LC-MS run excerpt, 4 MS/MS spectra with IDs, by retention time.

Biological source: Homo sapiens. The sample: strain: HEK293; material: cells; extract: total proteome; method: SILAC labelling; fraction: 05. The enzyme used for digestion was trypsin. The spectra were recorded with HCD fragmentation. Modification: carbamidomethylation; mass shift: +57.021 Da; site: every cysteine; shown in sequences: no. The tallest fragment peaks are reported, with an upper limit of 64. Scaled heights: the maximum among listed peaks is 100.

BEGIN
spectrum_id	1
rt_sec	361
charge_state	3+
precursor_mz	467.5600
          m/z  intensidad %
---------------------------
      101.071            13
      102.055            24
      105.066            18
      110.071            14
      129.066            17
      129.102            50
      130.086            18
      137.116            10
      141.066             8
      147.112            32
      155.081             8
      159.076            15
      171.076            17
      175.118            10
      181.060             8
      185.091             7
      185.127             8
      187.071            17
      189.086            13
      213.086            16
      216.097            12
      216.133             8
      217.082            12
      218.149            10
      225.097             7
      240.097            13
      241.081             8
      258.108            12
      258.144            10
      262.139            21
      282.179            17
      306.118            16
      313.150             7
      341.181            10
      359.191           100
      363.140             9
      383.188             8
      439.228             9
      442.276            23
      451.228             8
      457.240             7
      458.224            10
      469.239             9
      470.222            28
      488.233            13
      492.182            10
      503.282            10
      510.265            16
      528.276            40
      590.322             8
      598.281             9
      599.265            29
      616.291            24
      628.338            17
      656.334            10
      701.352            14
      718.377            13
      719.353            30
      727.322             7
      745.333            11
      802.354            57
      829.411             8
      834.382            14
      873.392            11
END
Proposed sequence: SKGPSAAGEQEPDK
Estimated probability: 99%
Other contenders: none close
Protein match: Methionine aminopeptidase 2 (METAP2, P50579)
Protein positions: 45-58
Peak annotations:
immonium Q 101.07
immonium E 102.06
internal AG 129.07
y1-H2O 129.10
y1-NH3 130.09
internal SA-H2O 141.07
y1 147.11
internal GP 155.08
internal SA 159.08
internal PS 185.09
internal GE 187.07
internal PD 213.09
b2 216.13
internal EQ-H2O 240.10
internal EQ 258.11
y2 262.14
internal GPSA 313.15
y3-H2O 341.18
y3 359.19
b5-H2O 439.23
b5 457.24
y4-H2O 470.22
y4 488.23
b6-H2O 510.27
b6 528.28
y5-H2O 598.28
y5-NH3 599.27
y5 616.29
a8 628.34
b8 656.33
y6-H2O 727.32
y6 745.33
y7 802.35
y8 873.39

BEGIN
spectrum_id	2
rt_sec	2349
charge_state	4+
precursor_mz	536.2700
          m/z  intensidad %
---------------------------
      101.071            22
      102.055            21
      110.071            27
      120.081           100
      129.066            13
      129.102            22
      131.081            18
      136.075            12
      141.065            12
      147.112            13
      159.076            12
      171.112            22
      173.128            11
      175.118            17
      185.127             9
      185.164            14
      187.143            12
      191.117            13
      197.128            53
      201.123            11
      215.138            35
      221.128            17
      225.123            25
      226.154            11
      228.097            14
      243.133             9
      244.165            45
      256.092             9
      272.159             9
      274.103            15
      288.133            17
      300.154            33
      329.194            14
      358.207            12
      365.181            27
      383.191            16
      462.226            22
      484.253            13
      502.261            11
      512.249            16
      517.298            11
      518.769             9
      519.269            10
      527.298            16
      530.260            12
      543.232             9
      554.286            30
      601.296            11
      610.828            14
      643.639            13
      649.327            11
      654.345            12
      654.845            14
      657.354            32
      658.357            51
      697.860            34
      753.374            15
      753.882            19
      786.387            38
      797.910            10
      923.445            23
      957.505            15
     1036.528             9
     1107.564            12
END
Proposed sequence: ELGTFAQ[Deamidated]SSIALHHQYNPK
Estimated probability: 95%
Other contenders: ELGTFAQSSIALHHQYNPK with an M+1 precursor (prob. 5%)
Peak annotations, assuming the first:
immonium Q 101.07
a1 102.06
immonium H 110.07
immonium F 120.08
y1-H2O 129.10
internal GT-CO 131.08
immonium Y 136.08
internal GT-H2O 141.07
y1 147.11
internal GT 159.08
internal LG 171.11
internal SI-CO 173.13
internal IA 185.13
internal SI 201.12
a2 215.14
b2-H2O 225.12
y2-H2O 226.15
b2 243.13
y2 244.17
a3 272.16
b3 300.15
y3 358.21
b4-H2O 383.19
y7++ 462.23
y8++ 518.77
y8++ iso1 519.27
b5-H2O 530.26
internal HQYN 543.23
y9++ 554.29
b6-H2O 601.30
y10++ 610.83
y5 649.33
y11++ 654.35
y11++ iso1 654.85
y12++ 697.86
y13-H2O++ 753.37
y13-H2O++ iso1 753.88
y6 786.39
y7 923.45
y8 1036.53
y9 1107.56

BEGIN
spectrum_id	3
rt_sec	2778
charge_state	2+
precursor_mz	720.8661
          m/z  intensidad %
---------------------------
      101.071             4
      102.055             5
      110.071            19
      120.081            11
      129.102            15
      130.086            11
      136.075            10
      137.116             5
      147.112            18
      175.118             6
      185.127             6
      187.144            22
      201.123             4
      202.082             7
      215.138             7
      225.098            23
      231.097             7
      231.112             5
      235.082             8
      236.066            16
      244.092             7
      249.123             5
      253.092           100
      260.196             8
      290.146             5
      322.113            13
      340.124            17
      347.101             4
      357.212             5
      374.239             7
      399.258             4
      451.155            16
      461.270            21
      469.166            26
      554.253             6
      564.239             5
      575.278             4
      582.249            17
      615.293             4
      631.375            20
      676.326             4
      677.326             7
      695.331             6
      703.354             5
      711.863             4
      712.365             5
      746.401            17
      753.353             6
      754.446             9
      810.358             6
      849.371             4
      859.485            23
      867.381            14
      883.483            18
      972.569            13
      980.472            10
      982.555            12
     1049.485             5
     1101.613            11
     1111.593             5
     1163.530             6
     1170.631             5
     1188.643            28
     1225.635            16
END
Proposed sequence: DHSEILDGISNIK
Estimated probability: 99%
Other contenders: none close
Protein match: Trimethylguanosine synthase (TGS1, Q96RS0)
Protein positions: 313-325
Peak annotations:
immonium E 102.06
immonium H 110.07
y1-H2O 129.10
y1-NH3 130.09
y1 147.11
internal IS 201.12
internal SN 202.08
a2 225.10
b2-H2O 235.08
b2 253.09
y2 260.20
b3-H2O 322.11
b3 340.12
y3-NH3 357.21
y3 374.24
b4-H2O 451.16
y4 461.27
b4 469.17
a5 554.25
b5-H2O 564.24
b5 582.25
y6 631.38
b6-H2O 677.33
b6 695.33
p-H2O++ 711.86
p-H2O++ iso1 712.37
y7 746.40
b7 810.36
b8-H2O 849.37
y8 859.49
b8 867.38
y9 972.57
b9 980.47
b10-H2O 1049.49
y10 1101.61
b11-H2O 1163.53
y11-H2O 1170.63
y11 1188.64

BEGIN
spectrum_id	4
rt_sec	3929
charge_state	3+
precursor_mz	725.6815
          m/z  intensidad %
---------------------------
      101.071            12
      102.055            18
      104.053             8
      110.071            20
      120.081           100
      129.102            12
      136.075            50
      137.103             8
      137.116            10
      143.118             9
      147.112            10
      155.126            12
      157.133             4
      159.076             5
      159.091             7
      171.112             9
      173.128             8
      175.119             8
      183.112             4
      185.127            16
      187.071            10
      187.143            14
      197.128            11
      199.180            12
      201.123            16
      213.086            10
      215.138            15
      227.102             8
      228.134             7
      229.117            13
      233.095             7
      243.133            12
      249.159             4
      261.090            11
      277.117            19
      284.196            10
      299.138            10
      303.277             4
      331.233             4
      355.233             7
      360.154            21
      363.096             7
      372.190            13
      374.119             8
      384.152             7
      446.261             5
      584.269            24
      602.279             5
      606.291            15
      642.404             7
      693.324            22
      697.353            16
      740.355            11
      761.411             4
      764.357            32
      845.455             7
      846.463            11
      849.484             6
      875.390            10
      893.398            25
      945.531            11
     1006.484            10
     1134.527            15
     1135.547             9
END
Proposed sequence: [Gln->pyro-Glu]-QIFETIYYGALEASCDLAK
Estimated probability: 99%
Other contenders: none close
Protein match: Ribonucleoside-diphosphate reductase large subunit (RRM1, P23921)
Protein positions: 530-548
Peak annotations:
immonium Q 101.07
immonium E 102.06
immonium F 120.08
y1-H2O 129.10
immonium Y 136.08
y1 147.11
internal AL-CO 157.13
internal AS 159.08
internal AL 185.13
internal TI-CO 187.14
a2 197.13
y2-NH3 201.12
internal TI 215.14
internal DL 229.12
internal LE 243.13
internal FE 277.12
y3 331.23
internal SCD 363.10
b3 372.19
internal YYG 384.15
y4 446.26
b5-H2O 584.27
b5 602.28
y5 606.29
y6 693.32
b6-H2O 697.35
y7 764.36
y8-H2O 875.39
y8 893.40
y9 1006.48